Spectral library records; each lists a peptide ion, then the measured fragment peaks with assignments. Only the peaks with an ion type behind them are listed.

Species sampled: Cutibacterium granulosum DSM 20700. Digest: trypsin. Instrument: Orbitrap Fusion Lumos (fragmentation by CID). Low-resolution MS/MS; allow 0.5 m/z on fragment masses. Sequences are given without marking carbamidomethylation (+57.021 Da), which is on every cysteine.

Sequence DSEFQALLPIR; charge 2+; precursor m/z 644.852
288.2: 52.1 y(2), 304.1: 12.3 a(3), 385.2: 100.0 y(3), 386.3: 21.8 y(3) isotope, 498.4: 45.4 y(4), 607.2: 4.8 b(5), 611.5: 20.9 y(5), 678.4: 9.9 b(6),
682.5: 9.0 y(6), 791.4: 34.7 b(7), 792.4: 16.7 b(7) isotope, 886.5: 5.3 b(8)-H2O, 904.5: 64.6 b(8), 905.5: 22.5 b(8) isotope
How sure: 99%

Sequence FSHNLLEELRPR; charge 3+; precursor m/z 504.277
207.2: 9.7 a(2), 271.3: 25.7 y(4)++, 354.1: 7.5 b(3)-H2O, 372.2: 13.6 b(3), 412.3: 48.0 b(7)-H2O++, 426.5: 100.0 y(10)+++, 455.6: 21.5 y(11)+++, 456.9: 8.3 y(7)++,
498.5: 30.2 p-H2O+++, 513.5: 13.7 y(8)++, 570.3: 33.0 y(9)++, 639.1: 38.3 y(10)++, 682.6: 11.1 y(11)++, 695.4: 5.7 b(6)-NH3
How sure: 99%

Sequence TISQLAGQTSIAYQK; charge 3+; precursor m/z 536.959
187.1: 37.2 a(2), 215.1: 30.2 b(2), 391.3: 7.9 b(8)-H2O++, 405.9: 12.0 y(7)++, 430.2: 6.8 b(4), 438.2: 30.2 y(3), 450.7: 13.2 b(9)++, 485.4: 19.2 b(10)-H2O++,
498.2: 9.5 y(9)++, 509.3: 49.3 y(4), 531.2: 17.7 p-H2O+++, 543.3: 13.3 b(5), 551.0: 7.7 b(11)++, 586.5: 23.1 b(12)++, 614.4: 27.5 b(6), 615.4: 7.9 b(6) isotope,
622.4: 21.5 y(5), 689.0: 100.0 y(13)-H2O++, 698.1: 31.9 y(13)++, 709.4: 18.0 y(6), 723.0: 6.8 b(14)-H2O++, 799.4: 6.9 b(8), 810.5: 12.0 y(7)
How sure: 99%

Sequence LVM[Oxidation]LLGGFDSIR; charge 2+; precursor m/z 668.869
360.2: 15.7 b(3), 473.2: 23.0 b(4) or y(4)-NH3, 490.3: 12.3 y(4), 558.4: 18.1 a(5), 562.9: 10.1 y(10)++, 586.4: 53.4 b(5), 587.4: 11.6 b(5) isotope, 637.3: 12.5 y(5),
643.5: 15.0 b(6), 659.9: 16.9 p-H2O++, 694.4: 16.7 y(6), 695.4: 8.0 y(6) isotope, 700.5: 4.7 b(7), 751.4: 100.0 y(7), 752.4: 33.6 y(7) isotope, 847.5: 8.2 b(8),
864.6: 18.4 y(8), 865.5: 6.2 y(8) isotope, 977.6: 9.3 y(9), 978.6: 4.1 y(9) isotope, 1124.7: 7.0 y(10)
How sure: 99%

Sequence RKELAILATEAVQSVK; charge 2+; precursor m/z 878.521
333.2: 36.1 y(3), 414.2: 20.0 b(3), 444.2: 17.9 y(4)-NH3, 461.2: 50.0 y(4), 527.3: 19.3 b(4), 560.3: 24.6 y(5), 598.5: 37.9 b(5), 631.5: 39.6 y(6),
632.5: 21.2 y(6) isotope, 711.5: 56.0 b(6), 712.5: 33.5 b(6) isotope, 756.1: 49.3 b(14)++, 760.5: 21.6 y(7), 805.7: 28.8 b(15)++, 824.5: 59.0 b(7), 867.6: 16.8 a(8),
869.3: 100.0 p-H2O++, 895.6: 59.1 b(8), 932.5: 30.1 y(9), 1045.6: 41.4 y(10), 1125.8: 41.4 b(10), 1126.7: 23.0 b(10) isotope, 1168.7: 16.4 a(11), 1196.7: 34.4 b(11),
1197.7: 22.8 b(11) isotope, 1295.9: 77.2 b(12), 1296.9: 31.7 b(12) isotope, 1342.9: 23.9 y(13), 1424.0: 36.7 b(13), 1510.8: 18.1 b(14)
How sure: 99%